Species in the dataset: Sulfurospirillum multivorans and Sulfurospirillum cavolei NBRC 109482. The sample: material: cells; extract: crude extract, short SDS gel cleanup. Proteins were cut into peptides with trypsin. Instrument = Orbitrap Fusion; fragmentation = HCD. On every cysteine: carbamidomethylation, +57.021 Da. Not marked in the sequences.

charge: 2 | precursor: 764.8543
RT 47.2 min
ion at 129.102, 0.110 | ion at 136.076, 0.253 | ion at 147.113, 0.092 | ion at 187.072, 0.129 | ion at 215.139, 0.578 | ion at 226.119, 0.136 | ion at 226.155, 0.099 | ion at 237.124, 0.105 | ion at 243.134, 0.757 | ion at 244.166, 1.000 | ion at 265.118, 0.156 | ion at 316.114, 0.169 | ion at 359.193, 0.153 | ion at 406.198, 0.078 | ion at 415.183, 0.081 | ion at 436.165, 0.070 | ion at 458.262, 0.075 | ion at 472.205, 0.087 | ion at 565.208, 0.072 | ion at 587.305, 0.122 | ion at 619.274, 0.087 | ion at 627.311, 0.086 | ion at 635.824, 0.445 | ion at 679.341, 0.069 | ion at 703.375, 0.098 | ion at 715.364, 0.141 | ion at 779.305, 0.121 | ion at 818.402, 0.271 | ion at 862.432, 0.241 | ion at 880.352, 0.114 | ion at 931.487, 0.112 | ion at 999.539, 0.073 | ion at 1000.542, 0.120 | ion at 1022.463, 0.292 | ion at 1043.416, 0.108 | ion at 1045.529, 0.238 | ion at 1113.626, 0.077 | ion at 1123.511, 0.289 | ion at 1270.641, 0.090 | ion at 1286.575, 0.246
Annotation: 147.113 y1; 244.166 y2; 359.193 y3; 458.262 y4; 587.305 y5; 715.364 y6; 862.432 y7; 1022.463 y8; 1123.511 y9; 1286.575 y10; 243.134 b2; 406.198 b3; 129.102 y1-H2O; 226.155 y2-H2O; 215.139 a2; 237.124 int YT-CO; 265.118 int YT; 436.165 int CFQ; 472.205 int QEVD; 565.208 int CFQE; 136.076 imm(Y)
First choice: IEYTCFQEVDPK
Reliability: confident
Mods: only the fixed ones
Formula: C68H101N15O23S
Theoretical neutral mass: 1527.6915 Da
Mass error: +1.6 ppm
Matched intensity: 66%
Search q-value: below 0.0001
Source protein: HIT-family protein (SMUL_0793, A0AA86AK73)
Organism: Sulfurospirillum multivorans